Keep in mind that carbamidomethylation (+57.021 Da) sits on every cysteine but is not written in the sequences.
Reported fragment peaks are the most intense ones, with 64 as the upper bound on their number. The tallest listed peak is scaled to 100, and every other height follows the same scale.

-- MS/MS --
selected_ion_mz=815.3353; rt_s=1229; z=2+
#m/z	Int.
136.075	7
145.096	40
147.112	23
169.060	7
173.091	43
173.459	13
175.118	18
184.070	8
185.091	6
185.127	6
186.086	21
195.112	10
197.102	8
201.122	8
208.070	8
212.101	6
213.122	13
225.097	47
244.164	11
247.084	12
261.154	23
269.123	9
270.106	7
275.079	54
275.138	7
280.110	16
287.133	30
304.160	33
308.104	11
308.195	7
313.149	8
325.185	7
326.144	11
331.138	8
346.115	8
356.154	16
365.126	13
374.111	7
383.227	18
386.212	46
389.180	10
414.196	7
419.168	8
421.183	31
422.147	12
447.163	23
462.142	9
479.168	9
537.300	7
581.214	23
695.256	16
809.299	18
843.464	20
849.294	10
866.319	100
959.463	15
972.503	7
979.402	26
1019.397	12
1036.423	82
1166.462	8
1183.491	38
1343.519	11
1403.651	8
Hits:
#1 TANCFGLGNNCCNK, 99%
Modifications: only the fixed ones; Error: +4.1 ppm; Share of listed intensity explained: 63%; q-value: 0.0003; Neutral mass: 1628.656 Da
Matched peaks:
145.096	a2
147.112	y1
173.091	b2
186.086	int(AN)
247.084	int(NC-CO)
261.154	y2
269.123	b3-H2O
270.106	b3-NH3
275.079	int(NC)
280.110	int(CF-CO)
287.133	b3
308.104	int(CF)
346.115	int(ANC)
365.126	int(CFG)
419.168	a4
421.183	y3
422.147	int(NCF)
447.163	b4
479.168	int(NCFG)
581.214	y4
695.256	y5
809.299	y6
849.294	y7-NH3
866.319	y7
979.402	y8
1019.397	y9-NH3
1036.423	y9
1166.462	y10-NH3
1183.491	y10
1343.519	y11

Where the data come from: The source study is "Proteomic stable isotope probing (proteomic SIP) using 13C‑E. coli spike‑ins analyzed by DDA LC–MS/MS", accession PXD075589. Benchmarking of proteomic stable isotope probing: peptides from E. coli grown with defined 13C enrichment (2%, 5%, 50%) were spiked into mouse fecal microbiome peptides at 10:1 or 100:1 ratios, in triplicate. The aim was to assess detection and atom% quantification of labeled peptides in a complex community background. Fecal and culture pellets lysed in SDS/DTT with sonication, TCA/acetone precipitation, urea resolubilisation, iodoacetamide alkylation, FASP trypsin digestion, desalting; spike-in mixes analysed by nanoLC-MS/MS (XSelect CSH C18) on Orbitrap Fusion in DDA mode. The sample: organism: mouse gut microbiome with Escherichia coli spike-in; material: feces peptides spiked with E. coli peptides; treatment: 13C-labeled E. coli peptide spike-in; dose: 50 atom% 13C. Proteolytic enzyme: trypsin. Acquisition: HCD on Orbitrap Fusion.